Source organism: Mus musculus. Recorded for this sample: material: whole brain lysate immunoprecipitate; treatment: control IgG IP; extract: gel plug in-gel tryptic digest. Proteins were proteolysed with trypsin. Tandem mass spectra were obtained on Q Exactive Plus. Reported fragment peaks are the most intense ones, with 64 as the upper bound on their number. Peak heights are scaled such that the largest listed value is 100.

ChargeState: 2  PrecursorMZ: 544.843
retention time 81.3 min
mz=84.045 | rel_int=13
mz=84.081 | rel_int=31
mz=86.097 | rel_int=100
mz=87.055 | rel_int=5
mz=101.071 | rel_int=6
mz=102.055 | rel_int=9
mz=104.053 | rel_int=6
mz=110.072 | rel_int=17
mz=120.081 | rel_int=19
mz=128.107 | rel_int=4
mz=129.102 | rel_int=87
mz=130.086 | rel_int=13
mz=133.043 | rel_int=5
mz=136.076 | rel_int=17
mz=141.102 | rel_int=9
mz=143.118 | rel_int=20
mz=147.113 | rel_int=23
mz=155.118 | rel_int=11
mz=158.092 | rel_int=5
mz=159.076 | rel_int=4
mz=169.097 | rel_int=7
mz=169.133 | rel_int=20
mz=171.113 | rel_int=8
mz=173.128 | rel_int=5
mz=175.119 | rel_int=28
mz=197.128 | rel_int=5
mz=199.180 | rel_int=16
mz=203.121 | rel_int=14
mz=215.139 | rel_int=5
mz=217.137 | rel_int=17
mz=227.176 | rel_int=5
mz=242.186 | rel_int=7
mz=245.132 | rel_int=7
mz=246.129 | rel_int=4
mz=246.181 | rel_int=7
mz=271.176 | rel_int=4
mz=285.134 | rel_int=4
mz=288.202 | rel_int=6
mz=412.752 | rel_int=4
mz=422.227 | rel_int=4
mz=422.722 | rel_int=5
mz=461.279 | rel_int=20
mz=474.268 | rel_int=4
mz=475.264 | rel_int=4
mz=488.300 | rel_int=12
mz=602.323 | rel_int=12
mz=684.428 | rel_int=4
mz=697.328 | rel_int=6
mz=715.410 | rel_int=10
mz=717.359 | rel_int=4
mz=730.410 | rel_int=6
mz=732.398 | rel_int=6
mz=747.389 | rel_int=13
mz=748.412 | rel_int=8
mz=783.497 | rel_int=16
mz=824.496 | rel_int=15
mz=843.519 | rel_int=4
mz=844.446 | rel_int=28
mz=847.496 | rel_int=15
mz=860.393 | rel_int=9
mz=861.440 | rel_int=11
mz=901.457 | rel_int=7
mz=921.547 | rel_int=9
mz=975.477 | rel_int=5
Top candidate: IKVM[Oxidation]ELLVK
Probability: 99%
Close rivals: -
Chemical formula: C50H93N11O13S | Calculated mass: 1087.6675 Da | Intensity explained: 43% | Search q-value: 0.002 | Source protein: Ankyrin-2 (Ank2, Q8C8R3) | Residues whose order the peaks leave open: V3-L6
Peak assignments:
84.045 immonium E-H2O
84.081 immonium K-NH3
86.097 immonium L/I
102.055 immonium E
104.053 immonium M
129.102 y1-H2O
130.086 y1-NH3
147.113 y1
242.186 b2
246.181 y2
488.300 y8^2
684.428 y6-CH4SO
730.410 b6
783.497 y7-CH4SO
847.496 y7
Another precursor seems to contribute: LMELQEAVR, 2+, precursor 544.79. Ions: y1 175.119, b2 245.132, y4 474.268, y5 602.323, y6 715.410, y7 844.446